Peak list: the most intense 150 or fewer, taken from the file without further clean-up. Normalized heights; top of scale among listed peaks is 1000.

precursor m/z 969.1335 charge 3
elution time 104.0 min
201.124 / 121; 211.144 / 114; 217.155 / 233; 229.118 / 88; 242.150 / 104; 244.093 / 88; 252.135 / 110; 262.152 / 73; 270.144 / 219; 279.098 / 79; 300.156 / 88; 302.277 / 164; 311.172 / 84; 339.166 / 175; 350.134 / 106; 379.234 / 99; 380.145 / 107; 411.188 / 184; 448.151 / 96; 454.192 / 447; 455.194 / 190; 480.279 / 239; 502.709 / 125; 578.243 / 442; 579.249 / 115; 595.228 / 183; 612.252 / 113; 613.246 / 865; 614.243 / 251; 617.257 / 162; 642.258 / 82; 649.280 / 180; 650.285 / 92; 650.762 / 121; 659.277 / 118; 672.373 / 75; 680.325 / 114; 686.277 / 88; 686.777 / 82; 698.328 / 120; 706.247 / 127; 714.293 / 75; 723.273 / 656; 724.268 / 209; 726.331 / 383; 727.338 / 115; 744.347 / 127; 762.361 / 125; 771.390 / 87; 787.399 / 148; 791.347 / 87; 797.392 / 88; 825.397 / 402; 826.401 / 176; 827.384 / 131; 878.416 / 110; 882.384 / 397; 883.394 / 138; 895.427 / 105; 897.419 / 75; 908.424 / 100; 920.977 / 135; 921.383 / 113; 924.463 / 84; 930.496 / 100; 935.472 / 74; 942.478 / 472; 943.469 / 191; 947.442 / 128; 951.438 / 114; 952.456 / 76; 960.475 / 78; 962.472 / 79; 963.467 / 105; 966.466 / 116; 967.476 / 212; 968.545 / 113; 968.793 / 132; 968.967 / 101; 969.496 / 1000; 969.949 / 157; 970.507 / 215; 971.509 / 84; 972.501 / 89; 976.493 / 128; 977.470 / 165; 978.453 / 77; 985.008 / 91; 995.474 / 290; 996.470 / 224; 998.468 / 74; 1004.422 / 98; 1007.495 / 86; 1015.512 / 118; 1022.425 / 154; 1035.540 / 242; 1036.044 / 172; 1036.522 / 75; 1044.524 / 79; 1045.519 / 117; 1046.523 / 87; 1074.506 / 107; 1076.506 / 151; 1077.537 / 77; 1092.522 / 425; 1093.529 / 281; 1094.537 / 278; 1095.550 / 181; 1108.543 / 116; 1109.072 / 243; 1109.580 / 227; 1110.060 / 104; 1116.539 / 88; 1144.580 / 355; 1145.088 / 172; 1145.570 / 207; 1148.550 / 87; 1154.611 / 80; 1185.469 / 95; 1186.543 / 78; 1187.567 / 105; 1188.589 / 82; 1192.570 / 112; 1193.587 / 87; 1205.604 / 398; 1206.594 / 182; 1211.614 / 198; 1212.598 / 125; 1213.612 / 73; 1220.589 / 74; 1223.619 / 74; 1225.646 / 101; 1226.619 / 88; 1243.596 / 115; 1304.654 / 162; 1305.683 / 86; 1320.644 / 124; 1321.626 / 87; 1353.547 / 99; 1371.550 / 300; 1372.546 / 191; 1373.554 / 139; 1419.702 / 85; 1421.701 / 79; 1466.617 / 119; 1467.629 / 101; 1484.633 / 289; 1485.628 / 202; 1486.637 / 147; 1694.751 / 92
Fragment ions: 217.155 y2+ +VV, 942.478 y9+, 1211.614 y12+ +PAT, 595.228 b5+, 723.273 b6+ +Q, 921.383 b8+ +PT, 1022.425 b9+ +T, 1185.469 b10+ +Y, 1371.550 b12+ +DA, 1484.633 b13+ +L, 1694.751 b15+ +PL, 924.463 y9-H2O+, 659.277 b6-CH4SO+, 706.247 b6-NH3+, 1004.422 b9-H2O+, 1353.547 b12-H2O+, 1466.617 b13-H2O+, 963.467 precursor-NH3+++, 252.135 internal PAT-H2O, 270.144 internal PAT, 300.156 internal PTT, 350.134 internal YDA, 379.234 internal PLPA, 380.145 internal TYD, 411.188 internal PPTD, 448.151 internal QDM[+15.9949]G, 480.279 internal PLPAT, 578.243 internal PTTYD, 613.246 internal PPTDSD, 649.280 internal PTTYDA, 579.249 internal PTTYD isotope, 650.285 internal PTTYDA isotope, 1372.546 b12+ isotope, 1373.554 b12+ 2nd isotope, 1467.629 b13-H2O+ isotope, 1485.628 b13+ isotope, 1486.637 b13+ 2nd isotope
Best candidate: FQDM[+15.9949]GQPTTYDALPLPATPPTDSDLVV, 90%
Modified residues: oxidation on M4; Formula: C129H197N29O45S; Error: +1.6 ppm; Intensity explained: 30%; Bonds covered: 10 of 26; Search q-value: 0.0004; Species: Ectocarpus siliculosus; Measured neutral mass: 2904.379 Da; Residues the ladder does not order: F1-G5, P7-T8, D11-A12, P14-L15, P16-T18, P19-L25

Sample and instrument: Origin (species): Ectocarpus siliculosus. Recorded for this sample: strain: Ec32; material: histones from isolated nuclei; extract: acid-extracted histones, SDS-PAGE gel band, protease digest. Enzyme used for proteolysis: trypsin. How were the spectra acquired? On Q Exactive HF-X, using HCD.